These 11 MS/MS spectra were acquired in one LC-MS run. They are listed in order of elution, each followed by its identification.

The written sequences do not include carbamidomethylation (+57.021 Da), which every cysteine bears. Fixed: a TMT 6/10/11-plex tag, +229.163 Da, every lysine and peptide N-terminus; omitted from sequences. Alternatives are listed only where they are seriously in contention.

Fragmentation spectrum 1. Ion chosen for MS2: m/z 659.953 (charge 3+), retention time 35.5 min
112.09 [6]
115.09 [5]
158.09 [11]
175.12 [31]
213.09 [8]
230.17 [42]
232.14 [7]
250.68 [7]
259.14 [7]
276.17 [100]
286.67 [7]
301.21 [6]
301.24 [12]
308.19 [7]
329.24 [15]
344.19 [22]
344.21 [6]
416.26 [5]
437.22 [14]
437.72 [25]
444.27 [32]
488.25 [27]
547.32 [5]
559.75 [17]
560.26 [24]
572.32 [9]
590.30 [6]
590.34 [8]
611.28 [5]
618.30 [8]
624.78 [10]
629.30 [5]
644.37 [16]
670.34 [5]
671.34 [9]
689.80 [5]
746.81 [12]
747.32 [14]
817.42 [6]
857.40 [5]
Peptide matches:
1. ARDDADEDEEDPDTR (0.99)
Chemical formula: C74[13C]4H121N22[15N]O37
Share of listed intensity explained: 50%
Bonds covered: 7 of 14
Organism: Saccharomyces cerevisiae
Precursor neutral mass: 1976.837 Da
What each peak is: immonium R-NH3 (112.09); y1-NH3 (158.09); y1 (175.12); int(DP) (213.09); cleaved tag (230.17); y2-NH3 (259.14); y2 (276.17); b3++ (286.67); b1 (301.21); b4++ (344.19); b6++ (437.22); y4 (488.25); b4-NH3 (670.34)

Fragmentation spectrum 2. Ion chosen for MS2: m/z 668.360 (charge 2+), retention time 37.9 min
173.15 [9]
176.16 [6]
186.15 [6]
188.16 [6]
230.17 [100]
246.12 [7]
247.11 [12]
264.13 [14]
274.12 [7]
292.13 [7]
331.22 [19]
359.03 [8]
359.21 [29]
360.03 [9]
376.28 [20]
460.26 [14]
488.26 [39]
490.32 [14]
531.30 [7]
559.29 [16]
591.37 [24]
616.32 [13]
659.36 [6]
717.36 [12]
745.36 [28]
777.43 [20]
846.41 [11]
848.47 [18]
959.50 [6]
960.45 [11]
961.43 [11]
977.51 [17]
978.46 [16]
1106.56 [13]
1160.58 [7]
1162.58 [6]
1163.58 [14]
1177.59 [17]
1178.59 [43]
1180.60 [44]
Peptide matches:
1. EEAGETNK (0.99)
Chemical formula: C50[13C]8H96N12[15N]2O21
Share of listed intensity explained: 62%
Bonds covered: 7 of 7
Organism: Saccharomyces cerevisiae
Precursor neutral mass: 1334.705 Da
What each peak is: cleaved tag (230.17); a1 (331.22); b1 (359.21); y1 (376.28); a2 (460.26); b2 (488.26); y2 (490.32); a3 (531.30); b3 (559.29); y3 (591.37); b4 (616.32); precursor-H2O++ (659.36); a5 (717.36); b5 (745.36); y5 (777.43); b6 (846.41); y6 (848.47); y7-H2O (959.50); b7 (960.45); y7 (977.51)

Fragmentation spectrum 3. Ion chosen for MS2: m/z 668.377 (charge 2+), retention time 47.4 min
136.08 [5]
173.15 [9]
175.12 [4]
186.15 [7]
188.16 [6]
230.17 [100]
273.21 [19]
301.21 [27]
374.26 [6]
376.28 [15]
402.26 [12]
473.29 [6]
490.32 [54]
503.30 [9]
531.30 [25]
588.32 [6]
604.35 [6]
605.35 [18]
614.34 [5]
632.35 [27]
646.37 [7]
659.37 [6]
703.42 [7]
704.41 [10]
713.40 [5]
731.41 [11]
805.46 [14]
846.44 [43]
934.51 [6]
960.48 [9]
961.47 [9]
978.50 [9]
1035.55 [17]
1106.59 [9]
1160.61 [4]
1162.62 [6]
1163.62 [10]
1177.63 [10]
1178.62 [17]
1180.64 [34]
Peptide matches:
1. ATETVDNK (0.99)
Chemical formula: C51[13C]8H100N12[15N]2O20
Share of listed intensity explained: 76%
Bonds covered: 7 of 7
Precursor neutral mass: 1334.739 Da
What each peak is: cleaved tag (230.17); a1 (273.21); b1 (301.21); a2 (374.26); y1 (376.28); b2 (402.26); y2-NH3 (473.29); y2 (490.32); a3 (503.30); b3 (531.30); y3-NH3 (588.32); a4 (604.35); y3 (605.35); b4-H2O (614.34); b4 (632.35); precursor-H2O++ (659.37); a5 (703.42); y4 (704.41); b5-H2O (713.40); b5 (731.41); y5 (805.46); b6 (846.44); y6 (934.51); b7 (960.48); y7 (1035.55)

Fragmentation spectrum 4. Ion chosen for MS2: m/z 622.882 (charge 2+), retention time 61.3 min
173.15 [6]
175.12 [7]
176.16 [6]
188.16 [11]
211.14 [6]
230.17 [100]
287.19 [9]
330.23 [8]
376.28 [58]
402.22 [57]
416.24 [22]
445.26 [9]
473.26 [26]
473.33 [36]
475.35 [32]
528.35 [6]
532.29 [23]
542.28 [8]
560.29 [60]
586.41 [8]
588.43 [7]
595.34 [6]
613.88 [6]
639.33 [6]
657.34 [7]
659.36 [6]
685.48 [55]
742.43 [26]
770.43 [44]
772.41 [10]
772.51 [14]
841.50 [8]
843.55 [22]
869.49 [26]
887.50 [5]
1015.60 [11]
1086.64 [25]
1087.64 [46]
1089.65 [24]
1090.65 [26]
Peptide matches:
1. GDASPIVK (0.99)
Chemical formula: C50[13C]8H99N11[15N]2O16
Share of listed intensity explained: 69%
Bonds covered: 7 of 7
Organism: Saccharomyces cerevisiae
Precursor neutral mass: 1243.749 Da
What each peak is: int(PI) (211.14); cleaved tag (230.17); b1 (287.19); y1 (376.28); b2 (402.22); a3 (445.26); b3 (473.26); y2 (475.35); a4 (532.29); b4-H2O (542.28); b4 (560.29); y3 (588.43); precursor-H2O++ (613.88); b5-H2O (639.33); b5 (657.34); y4 (685.48); a6 (742.43); b6 (770.43); y5 (772.51); a7 (841.50); y6 (843.55); b7 (869.49)

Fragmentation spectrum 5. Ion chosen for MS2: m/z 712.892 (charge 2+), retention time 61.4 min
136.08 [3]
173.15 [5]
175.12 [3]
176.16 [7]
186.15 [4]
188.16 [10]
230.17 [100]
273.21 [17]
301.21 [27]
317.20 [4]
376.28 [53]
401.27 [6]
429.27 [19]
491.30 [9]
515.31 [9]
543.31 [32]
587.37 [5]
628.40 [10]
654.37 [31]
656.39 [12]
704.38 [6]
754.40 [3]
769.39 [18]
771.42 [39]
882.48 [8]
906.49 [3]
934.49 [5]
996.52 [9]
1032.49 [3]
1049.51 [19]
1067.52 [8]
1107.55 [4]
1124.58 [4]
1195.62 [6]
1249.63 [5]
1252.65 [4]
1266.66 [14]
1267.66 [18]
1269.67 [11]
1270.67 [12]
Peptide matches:
1. AQNIDYDK (0.99)
Chemical formula: C57[13C]8H103N13[15N]2O20
Share of listed intensity explained: 79%
Bonds covered: 7 of 7
Organism: Saccharomyces cerevisiae
Precursor neutral mass: 1423.769 Da
What each peak is: immonium Y (136.08); cleaved tag (230.17); a1 (273.21); b1 (301.21); y1 (376.28); a2 (401.27); b2 (429.27); y2 (491.30); a3 (515.31); b3 (543.31); a4 (628.40); y3 (654.37); b4 (656.39); precursor-NH3++ (704.38); b5-NH3 (754.40); y4 (769.39); b5 (771.42); y5 (882.48); a6 (906.49); b6 (934.49); y6 (996.52); b7-NH3 (1032.49); b7 (1049.51); y7-NH3 (1107.55); y7 (1124.58)

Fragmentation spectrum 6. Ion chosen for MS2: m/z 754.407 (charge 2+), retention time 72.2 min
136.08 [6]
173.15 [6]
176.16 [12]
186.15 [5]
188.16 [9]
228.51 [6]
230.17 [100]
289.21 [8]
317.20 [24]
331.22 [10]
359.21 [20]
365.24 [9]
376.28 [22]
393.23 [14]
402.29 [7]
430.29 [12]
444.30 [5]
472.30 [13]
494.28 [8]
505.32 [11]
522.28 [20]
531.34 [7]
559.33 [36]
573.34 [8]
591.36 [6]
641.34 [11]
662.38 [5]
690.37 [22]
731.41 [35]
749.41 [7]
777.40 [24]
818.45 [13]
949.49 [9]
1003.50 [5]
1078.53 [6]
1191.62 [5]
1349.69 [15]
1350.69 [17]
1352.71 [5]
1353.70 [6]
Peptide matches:
1. SLEMSPEEK (0.99)
Chemical formula: C59[13C]8H112N12[15N]2O22S
Share of listed intensity explained: 63%
Bonds covered: 7 of 8
Organism: Saccharomyces cerevisiae
Precursor neutral mass: 1506.799 Da
What each peak is: cleaved tag (230.17); a1 (289.21); b1 (317.20); y1 (376.28); a2 (402.29); b2 (430.29); y2 (505.32); a3 (531.34); b3 (559.33); a4 (662.38); b4 (690.37); y4 (731.41); a5 (749.41); b5 (777.40); y5 (818.45); y6 (949.49); b7 (1003.50); y7 (1078.53); y8 (1191.62)

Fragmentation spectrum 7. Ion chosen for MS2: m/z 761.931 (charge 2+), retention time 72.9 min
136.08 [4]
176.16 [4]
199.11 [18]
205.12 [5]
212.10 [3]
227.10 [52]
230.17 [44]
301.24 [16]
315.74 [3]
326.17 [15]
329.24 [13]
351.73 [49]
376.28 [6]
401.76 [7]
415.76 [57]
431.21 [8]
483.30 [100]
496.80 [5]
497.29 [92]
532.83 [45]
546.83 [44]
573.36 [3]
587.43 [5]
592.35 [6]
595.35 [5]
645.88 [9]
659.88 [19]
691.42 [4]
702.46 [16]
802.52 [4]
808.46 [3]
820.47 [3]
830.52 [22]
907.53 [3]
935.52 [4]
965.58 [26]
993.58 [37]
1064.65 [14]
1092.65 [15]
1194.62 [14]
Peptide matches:
1. VPNYEVSEK (0.90)
Chemical formula: C63[13C]8H113N13[15N]2O21
Share of listed intensity explained: 14%
Bonds covered: 5 of 8
Organism: Saccharomyces cerevisiae
Precursor neutral mass: 1521.847 Da
What each peak is: immonium Y (136.08); cleaved tag (230.17); a1 (301.24); b1 (329.24); y1 (376.28); y3 (592.35); y4 (691.42); y5 (820.47); y8 (1194.62)

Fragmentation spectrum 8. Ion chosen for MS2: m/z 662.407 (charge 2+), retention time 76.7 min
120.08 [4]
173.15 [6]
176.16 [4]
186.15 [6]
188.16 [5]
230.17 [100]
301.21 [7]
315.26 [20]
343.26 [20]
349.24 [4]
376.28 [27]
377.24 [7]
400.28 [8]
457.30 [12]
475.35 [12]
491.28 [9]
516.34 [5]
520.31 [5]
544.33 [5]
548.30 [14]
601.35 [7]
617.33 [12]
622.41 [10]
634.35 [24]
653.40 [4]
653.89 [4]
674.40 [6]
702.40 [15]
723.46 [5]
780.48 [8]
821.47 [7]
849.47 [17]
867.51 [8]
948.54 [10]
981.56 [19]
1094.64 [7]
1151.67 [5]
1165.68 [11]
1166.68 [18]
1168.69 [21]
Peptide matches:
1. INSGTFVK (0.99)
Chemical formula: C55[13C]8H104N12[15N]2O16
Share of listed intensity explained: 67%
Bonds covered: 7 of 7
Precursor neutral mass: 1322.799 Da
What each peak is: immonium F (120.08); cleaved tag (230.17); a1 (315.26); b1 (343.26); y1 (376.28); b2 (457.30); y2 (475.35); y7++ (491.28); a3 (516.34); b3 (544.33); b4 (601.35); y3 (622.41); precursor-H2O++ (653.40); precursor-NH3++ (653.89); a5 (674.40); b5 (702.40); y4 (723.46); y5 (780.48); a6 (821.47); b6 (849.47); y6 (867.51); b7 (948.54); y7 (981.56)

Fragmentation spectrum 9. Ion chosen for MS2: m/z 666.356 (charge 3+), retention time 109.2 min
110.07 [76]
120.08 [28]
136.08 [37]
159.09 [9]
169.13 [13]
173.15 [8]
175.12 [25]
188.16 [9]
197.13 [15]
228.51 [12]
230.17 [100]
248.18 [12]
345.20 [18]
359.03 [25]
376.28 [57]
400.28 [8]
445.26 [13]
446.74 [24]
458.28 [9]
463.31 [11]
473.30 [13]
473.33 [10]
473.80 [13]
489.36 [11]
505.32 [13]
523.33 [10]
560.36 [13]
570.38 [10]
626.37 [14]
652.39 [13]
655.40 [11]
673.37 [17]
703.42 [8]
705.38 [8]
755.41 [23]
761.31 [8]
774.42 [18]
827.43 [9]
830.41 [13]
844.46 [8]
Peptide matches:
1. QSLDTIGGSDAAFEK (0.90)
Chemical formula: C81[13C]8H143N19[15N]2O30
Share of listed intensity explained: 34%
Bonds covered: 6 of 14
Organism: Saccharomyces cerevisiae
Precursor neutral mass: 1996.046 Da
What each peak is: immonium F (120.08); cleaved tag (230.17); y1 (376.28); b2 (445.26); y2 (505.32); y3 (652.39); b4 (673.37); b5 (774.42)

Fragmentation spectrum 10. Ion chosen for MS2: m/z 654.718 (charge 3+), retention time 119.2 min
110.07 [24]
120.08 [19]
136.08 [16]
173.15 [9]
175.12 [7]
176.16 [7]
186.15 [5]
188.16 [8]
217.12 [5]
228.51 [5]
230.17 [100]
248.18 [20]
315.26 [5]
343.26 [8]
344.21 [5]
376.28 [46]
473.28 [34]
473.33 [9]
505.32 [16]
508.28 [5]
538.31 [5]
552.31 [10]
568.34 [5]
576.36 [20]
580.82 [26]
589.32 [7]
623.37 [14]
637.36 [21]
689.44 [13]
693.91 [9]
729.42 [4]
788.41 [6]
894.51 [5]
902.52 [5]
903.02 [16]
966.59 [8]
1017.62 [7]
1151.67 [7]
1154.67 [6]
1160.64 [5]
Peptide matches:
1. NKEDASGLLAEK (0.99)
Chemical formula: C77[13C]12H151N18[15N]3O27
Share of listed intensity explained: 58%
Bonds covered: 8 of 11
Organism: Saccharomyces cerevisiae
Precursor neutral mass: 1961.132 Da
What each peak is: cleaved tag (230.17); b1 (344.21); y1 (376.28); b4++ (473.28); y2 (505.32); b6++ (552.31); y3 (576.36); b7++ (580.82); b8++ (637.36); y4 (689.44); b9++ (693.91); b10++ (729.42); y8 (1017.62); b7 (1160.64)

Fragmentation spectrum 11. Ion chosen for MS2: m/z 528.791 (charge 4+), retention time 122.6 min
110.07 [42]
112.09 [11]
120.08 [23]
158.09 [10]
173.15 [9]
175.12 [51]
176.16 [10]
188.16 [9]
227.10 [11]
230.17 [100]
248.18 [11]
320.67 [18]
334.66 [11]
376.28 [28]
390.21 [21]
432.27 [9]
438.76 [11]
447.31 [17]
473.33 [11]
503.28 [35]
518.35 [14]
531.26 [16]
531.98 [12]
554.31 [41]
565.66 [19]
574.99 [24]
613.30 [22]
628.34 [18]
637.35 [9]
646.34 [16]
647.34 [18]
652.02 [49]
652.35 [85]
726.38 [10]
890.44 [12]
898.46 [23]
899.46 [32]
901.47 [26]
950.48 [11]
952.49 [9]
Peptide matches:
1. FKEEDEKESQR (0.99)
Chemical formula: C83[13C]12H153N20[15N]3O30
Share of listed intensity explained: 38%
Bonds covered: 6 of 10
Precursor neutral mass: 2111.135 Da
What each peak is: immonium R-NH3 (112.09); immonium F (120.08); y1-NH3 (158.09); y1 (175.12); cleaved tag (230.17); y3 (390.21); b3++ (432.27); y5++ (438.76); y6++ (503.28); b7+++ (531.98); b5++ (554.31); b8+++ (574.99)

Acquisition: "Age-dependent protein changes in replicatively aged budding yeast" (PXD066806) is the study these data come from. The sample was obtained from Saccharomyces cerevisiae. The sample: strain: BY4743 (diploid); material: isolated nuclei. The digesting enzyme was trypsin. Instrument used: Q Exactive.